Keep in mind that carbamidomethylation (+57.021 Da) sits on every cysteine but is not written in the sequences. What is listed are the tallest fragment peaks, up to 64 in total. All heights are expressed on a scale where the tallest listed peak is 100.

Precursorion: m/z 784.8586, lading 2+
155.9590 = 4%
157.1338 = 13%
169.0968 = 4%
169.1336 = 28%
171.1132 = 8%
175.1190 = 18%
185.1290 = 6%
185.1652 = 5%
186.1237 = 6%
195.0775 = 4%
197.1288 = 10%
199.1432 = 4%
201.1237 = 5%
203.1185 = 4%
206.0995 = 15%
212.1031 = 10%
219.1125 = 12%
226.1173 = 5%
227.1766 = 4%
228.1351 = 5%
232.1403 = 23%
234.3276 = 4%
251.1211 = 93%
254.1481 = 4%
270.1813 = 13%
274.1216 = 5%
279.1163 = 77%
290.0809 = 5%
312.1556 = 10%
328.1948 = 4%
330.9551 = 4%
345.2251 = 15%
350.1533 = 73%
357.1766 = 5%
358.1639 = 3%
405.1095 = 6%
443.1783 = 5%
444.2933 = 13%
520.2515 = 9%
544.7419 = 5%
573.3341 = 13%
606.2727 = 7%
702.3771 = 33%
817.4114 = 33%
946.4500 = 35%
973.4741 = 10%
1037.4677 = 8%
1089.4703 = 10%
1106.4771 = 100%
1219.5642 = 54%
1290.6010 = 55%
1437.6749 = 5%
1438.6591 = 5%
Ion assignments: 175.1190: y1; 232.1403: y2; 345.2251: y3; 444.2933: y4; 573.3341: y5; 702.3771: y6; 817.4114: y7; 946.4500: y8; 1106.4771: y9; 1219.5642: y10; 1290.6010: y11; 1437.6749: y12; 279.1163: b2; 350.1533: b3; 328.1948: y3-NH3; 544.7419: y9-H2O++; 251.1211: a2; 157.1338: AL-CO internal; 171.1132: IG internal; 185.1290: AL internal; 219.1125: FA internal; 270.1813: VIG internal; 274.1216: LC internal; 290.0809: CE internal; 358.1639: EEV internal; 405.1095: CED internal
Possible sequences:
  MFALCEDEEVIGR (prob. 99%)
Molecular formula: C66H105N17O23S2
Calculated monoisotopic mass: 1567.7011 Da
Precursor mass error: +1.0 ppm
Intensity explained: 79%
Cleavages seen: 12 of 12
From protein: Aminoglycoside phosphotransferase (Rmet_0972, Q1LPR8)
Protein positions: 102-114
Precursor neutral mass: 1567.703 Da

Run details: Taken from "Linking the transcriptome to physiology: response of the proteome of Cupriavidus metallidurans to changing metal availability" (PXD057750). Organism of origin: Cupriavidus metallidurans CH34. Sample details: medium: Tris-buffered mineral salt medium with sodium gluconate. The enzyme used for digestion was trypsin. Run on Orbitrap Exploris 480, fragmented with HCD.